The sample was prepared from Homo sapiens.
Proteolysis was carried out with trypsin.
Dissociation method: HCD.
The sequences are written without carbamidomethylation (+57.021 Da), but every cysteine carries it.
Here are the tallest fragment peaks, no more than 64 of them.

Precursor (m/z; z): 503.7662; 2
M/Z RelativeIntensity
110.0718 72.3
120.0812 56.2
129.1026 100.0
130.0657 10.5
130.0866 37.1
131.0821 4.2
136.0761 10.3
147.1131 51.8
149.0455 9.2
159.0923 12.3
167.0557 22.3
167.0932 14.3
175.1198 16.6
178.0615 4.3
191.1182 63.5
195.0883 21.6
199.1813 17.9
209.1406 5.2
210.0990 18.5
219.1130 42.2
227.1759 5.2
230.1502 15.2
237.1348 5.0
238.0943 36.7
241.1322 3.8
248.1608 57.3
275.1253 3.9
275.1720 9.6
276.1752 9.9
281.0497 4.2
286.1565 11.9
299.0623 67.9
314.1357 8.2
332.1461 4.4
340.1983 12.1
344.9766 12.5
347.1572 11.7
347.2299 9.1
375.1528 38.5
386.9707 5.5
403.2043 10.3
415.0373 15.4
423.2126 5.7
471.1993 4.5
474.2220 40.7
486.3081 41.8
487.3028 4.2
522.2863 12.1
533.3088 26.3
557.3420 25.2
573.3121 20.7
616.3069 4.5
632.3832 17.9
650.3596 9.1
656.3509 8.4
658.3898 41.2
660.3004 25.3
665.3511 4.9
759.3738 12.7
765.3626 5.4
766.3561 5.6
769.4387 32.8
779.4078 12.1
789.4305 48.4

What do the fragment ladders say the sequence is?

The neutral mass is 1005.518 Da for the 2+ precursor at m/z 503.7662.

y-ion ladder, read starting at the C-terminus, from H2O plus a proton (19.018):
y1 147.1131: +128.0953 = K
y2 248.1608: +101.0477 = T
y3 347.2299: +99.0691 = V
y4 533.3088: +186.0789 = W
y5 632.3832: +99.0744 = V
y6 769.4387: +137.0555 = H
Difference between MH+ and the last y ion: 237.09 = unidentified residues

b ladder, read from the N-terminal end, beginning with a proton (1.007):
b? 238.0943: +237.0870 = unidentified residues
b? 375.1528: +137.0585 = H
b? 474.2220: +99.0692 = V
b? 660.3004: +186.0784 = W
b? 759.3738: +99.0734 = V
From the last b ion to the whole peptide (MH+, less water): 229.14 = a gap, perhaps K + T

These singly charged ions give only part of the sequence: <gap 237.0870>HVWVTK.

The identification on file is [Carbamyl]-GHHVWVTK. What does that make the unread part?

- [Carbamyl]-GH: calculated 237.086, observed 237.0870
Its calculated mass is 1005.514 Da, and the precursor gives 1005.518.

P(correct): 0.99
Identified fragments: immonium H 110.0718, y1-H2O 129.1026, y1-NH3 130.0866, y1 147.1131, immonium W 159.0923, a2 210.0990, y2-H2O 230.1502, b2 238.0943, y2 248.1608, a3 347.1572, y3 347.2299, b3 375.1528, HVW internal 423.2126, b4 474.2220, HVWV internal 522.2863, y4 533.3088, y5 632.3832, b5 660.3004, b6 759.3738, y6 769.4387